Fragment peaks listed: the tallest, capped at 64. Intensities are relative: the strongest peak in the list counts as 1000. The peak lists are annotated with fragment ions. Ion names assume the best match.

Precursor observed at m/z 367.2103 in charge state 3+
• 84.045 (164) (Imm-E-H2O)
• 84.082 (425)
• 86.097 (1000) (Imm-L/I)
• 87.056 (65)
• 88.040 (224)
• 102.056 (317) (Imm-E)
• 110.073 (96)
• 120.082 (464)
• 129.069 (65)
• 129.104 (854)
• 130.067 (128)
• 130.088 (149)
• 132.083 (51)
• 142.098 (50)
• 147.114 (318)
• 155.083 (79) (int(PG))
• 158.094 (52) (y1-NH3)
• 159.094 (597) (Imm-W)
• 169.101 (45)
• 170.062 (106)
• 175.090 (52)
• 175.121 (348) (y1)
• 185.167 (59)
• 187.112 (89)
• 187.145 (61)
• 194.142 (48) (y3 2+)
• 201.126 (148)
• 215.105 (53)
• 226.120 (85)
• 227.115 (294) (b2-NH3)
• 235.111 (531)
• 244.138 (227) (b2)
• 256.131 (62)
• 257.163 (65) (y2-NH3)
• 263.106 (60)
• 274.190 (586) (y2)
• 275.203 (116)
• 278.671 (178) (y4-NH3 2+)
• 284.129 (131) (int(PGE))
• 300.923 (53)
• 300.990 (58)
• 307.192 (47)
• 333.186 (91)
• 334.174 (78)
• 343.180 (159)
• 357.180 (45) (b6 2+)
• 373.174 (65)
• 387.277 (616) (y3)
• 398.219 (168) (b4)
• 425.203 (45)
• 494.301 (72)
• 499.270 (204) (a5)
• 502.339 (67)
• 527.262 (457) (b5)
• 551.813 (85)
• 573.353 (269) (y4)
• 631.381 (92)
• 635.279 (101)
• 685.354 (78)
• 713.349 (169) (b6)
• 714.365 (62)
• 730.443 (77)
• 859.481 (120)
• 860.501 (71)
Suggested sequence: SRPGEWLVR (0.99)
PTMs: none
Elemental formula: C49H78N16O13
Intensity explained: 51%
Backbone bonds with an ion: 6 of 8
Source protein: Protein HTATIP2 (HTATIP2, Q9BUP3)
Species: Homo sapiens
Precursor neutral mass: 1098.609 Da

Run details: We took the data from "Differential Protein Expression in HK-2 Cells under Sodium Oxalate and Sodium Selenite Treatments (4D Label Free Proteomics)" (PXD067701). The origin of the sample is Homo sapiens. Sample conditions: strain: HK-2; material: cells. The digesting enzyme was trypsin. Instrument and fragmentation method: Q Exactive, HCD.